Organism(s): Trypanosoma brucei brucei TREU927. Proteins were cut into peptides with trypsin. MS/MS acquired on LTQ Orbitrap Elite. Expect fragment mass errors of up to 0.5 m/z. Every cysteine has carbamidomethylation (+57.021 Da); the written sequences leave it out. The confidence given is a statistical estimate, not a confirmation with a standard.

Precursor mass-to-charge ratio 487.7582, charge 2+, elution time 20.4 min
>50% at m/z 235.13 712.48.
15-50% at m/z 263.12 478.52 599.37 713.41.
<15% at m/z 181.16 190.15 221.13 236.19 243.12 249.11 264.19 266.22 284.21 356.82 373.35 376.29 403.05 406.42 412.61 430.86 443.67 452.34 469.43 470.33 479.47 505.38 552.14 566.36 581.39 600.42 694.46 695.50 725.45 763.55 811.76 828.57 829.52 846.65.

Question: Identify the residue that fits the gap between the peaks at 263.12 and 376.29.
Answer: The separation is 113.17, consistent with leucine or isoleucine (L/I) at residue mass 113.08.

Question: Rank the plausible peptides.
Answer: YVLEWHK
Match probability: 99%
Could also be: none

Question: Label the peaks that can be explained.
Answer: 284.21 y2, 470.33 y3, 599.37 y4, 712.48 y5, 356.82 y5(2+), 406.42 y6(2+), 263.12 b2, 376.29 b3, 505.38 b4, 828.57 b6, 266.22 y2-H2O, 452.34 y3-H2O, 581.39 y4-H2O, 694.46 y5-H2O, 235.13 a2, 600.42 y4 iso1, 713.41 y5 iso1, 829.52 b6 iso1

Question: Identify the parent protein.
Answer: Uncharacterized protein (Tb09.160.3800, Q38F25), residues 93 to 99.

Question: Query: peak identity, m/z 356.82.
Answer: Peak m/z 356.82 -> y5(2+): the last 5 residues (LEWHK), charge 2+.